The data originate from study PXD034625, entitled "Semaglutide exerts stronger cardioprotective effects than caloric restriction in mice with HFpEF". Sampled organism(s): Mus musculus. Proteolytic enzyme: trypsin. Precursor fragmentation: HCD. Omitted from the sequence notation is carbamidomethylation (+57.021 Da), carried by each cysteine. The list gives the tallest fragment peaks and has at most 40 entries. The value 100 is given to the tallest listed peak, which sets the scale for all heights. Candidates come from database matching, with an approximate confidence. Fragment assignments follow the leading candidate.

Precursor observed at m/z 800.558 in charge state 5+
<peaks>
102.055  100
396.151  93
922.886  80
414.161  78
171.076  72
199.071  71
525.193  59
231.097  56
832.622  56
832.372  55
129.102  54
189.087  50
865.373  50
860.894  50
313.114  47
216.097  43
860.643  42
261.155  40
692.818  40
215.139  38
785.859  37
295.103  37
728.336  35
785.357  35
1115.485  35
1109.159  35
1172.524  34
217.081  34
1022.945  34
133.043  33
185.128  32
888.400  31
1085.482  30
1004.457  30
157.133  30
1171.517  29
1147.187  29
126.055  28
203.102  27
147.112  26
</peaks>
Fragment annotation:
147.112  y(1)
261.155  y(2)
1171.517  y(8)
692.818  y(10)^2+
728.336  y(11)^2+
785.357  y(12)^2+
865.373  y(13)^2+
922.886  y(14)^2+
1022.945  y(16)^2+
1115.485  y(18)^2+
1085.482  y(26)^3+
1109.159  y(27)^3+
217.081  b(2)
129.102  y(1)-H2O
199.071  b(2)-H2O
313.114  b(3)-H2O
414.161  b(4)-H2O
102.055  a(1)
189.087  a(2)
157.133  internal-LA-CO
185.128  internal-LA
203.102  internal-TE-CO
216.097  internal-NT
231.097  internal-TE
133.043  imm(C(cam))
785.859  y(12)^2+ isotope
1172.524  y(8) isotope
Candidate peptides:
1. ESNTELAEDCEIKHLGQSLDCNANVYM[+15.9949]RPW[+31.9898]ENK (35%)
Measured neutral mass: 3997.754 Da